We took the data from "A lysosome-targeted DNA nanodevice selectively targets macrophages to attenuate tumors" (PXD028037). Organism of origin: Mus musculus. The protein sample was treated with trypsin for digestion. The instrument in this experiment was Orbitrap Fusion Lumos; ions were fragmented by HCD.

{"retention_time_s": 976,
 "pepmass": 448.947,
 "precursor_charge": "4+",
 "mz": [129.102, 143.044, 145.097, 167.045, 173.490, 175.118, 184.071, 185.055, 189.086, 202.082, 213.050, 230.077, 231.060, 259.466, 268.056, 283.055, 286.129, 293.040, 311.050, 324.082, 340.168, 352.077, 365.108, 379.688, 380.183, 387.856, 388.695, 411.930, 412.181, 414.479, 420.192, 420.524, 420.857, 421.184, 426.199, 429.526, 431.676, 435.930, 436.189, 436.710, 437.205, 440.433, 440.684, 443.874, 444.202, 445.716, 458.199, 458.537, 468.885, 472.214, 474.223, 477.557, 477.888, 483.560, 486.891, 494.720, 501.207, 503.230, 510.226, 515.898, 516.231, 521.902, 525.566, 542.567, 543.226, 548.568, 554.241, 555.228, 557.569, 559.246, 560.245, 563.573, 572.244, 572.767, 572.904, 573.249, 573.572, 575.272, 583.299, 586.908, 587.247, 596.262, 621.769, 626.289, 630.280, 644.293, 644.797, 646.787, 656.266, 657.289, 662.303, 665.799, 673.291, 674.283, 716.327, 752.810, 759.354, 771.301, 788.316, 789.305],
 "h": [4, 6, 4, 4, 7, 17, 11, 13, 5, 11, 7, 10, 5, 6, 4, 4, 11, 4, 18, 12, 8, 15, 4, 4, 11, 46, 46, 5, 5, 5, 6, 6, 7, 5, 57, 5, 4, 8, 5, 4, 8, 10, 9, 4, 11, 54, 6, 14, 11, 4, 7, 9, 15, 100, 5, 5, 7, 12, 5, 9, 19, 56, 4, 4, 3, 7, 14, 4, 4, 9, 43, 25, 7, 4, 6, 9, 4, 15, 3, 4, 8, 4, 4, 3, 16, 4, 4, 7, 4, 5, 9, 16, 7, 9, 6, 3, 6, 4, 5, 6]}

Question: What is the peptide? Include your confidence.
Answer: NDDTADRDNPSTC[+57.0215]RR
Est. probability: 99%

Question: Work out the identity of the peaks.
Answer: y(12)+++ (483.560) | y(10)+++ (426.199) | y(13)+++ (521.902) | y(7)++ (445.716) | y(9)+++ (387.856) | y(6)++ (388.695) | y(14)+++ (560.245) | y(1)+ (175.118) | y(11)-NH3++ (665.799) | y(10)-NH3++ (630.280) | y(4)-NH3+ (575.272) | y(8)++ (503.230) | y(6)-NH3++ (380.183) | a(2)+ (202.082) | b(2)+ (230.077) | y(5)-NH3+ (662.303) | y(5)++ (340.168) | y(7)-NH3++ (437.205) | y(3)-NH3+ (474.223) | internal-DRDN (501.207) | b(2)-NH3+ (213.050) | y(6)-NH3+ (759.354) | y(6)+++ (259.466) | internal-ADRD (458.199) | y(12)-NH3++ (716.327) | y(8)-NH3++ (494.720) | b(7)+ (788.316) | internal-DD (231.060) | internal-ST (189.086) | y(7)-H2O++ (436.710) | y(9)-NH3++ (572.767) | y(6)-H2O++ (379.688)

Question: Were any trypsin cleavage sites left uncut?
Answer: 2, after R7 and R14.

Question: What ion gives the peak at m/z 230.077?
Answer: Peak at m/z 230.077, assigned b(2)+: the first 2 residues (ND), charge 1+.

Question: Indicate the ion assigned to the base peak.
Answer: The ion observed at m/z 483.560 is y(12)+++. It represents the last 12 residues (TADRDNPSTCRR), charge 3+.